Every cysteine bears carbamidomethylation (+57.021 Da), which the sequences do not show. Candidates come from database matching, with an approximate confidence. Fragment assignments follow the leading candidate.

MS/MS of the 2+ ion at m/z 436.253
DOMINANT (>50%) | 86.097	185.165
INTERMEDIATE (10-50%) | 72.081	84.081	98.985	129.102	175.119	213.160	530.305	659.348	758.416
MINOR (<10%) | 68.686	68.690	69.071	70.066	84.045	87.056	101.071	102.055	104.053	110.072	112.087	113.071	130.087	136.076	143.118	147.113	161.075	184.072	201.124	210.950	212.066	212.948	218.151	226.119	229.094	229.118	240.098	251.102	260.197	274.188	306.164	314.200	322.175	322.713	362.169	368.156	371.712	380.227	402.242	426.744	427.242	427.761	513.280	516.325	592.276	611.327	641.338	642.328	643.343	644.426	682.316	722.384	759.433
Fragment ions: y1 175.119; y2 274.188; y3 402.242; y4 530.305; y5 659.348; y6 758.416; b2 213.160; y4-NH3 513.280; y5-H2O 641.338; a2 185.165; VE-CO internal 201.124; VE internal 229.118; immonium V 72.081; immonium E-H2O 84.045; immonium L/I 86.097; immonium Q 101.071; immonium E 102.055; immonium R-NH3 112.087
Candidate: IVEQQVR - 99%
PTMs: none
Calculated monoisotopic mass: 870.4923 Da
Intensity explained: 61%
Protein match: ATP-dependent Clp protease ATP-binding subunit ClpL (clpL, Q99R88)
Order not shown by the fragments: none

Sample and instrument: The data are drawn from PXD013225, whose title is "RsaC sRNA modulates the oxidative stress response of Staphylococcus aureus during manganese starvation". Biological source: Staphylococcus aureus. The study examines how the atypical small RNA RsaC of Staphylococcus aureus controls the oxidative stress response, manganese import and nutritional immunity. Label-free proteomics compared cytoplasmic proteins of tested strains grown for 6 h in BHI or in manganese-depleted (chelex-treated) BHI with or without added MnCl2. Cytoplasmic protein extracts from cells grown 6 h, trypsin digestion, label-free spectral count nanoLC-MS/MS (TripleTOF 5600 or Q Exactive), in triplicate. Sample conditions: material: cytoplasmic proteins; method: label-free nanoLC-MS/MS. Cleaved with trypsin.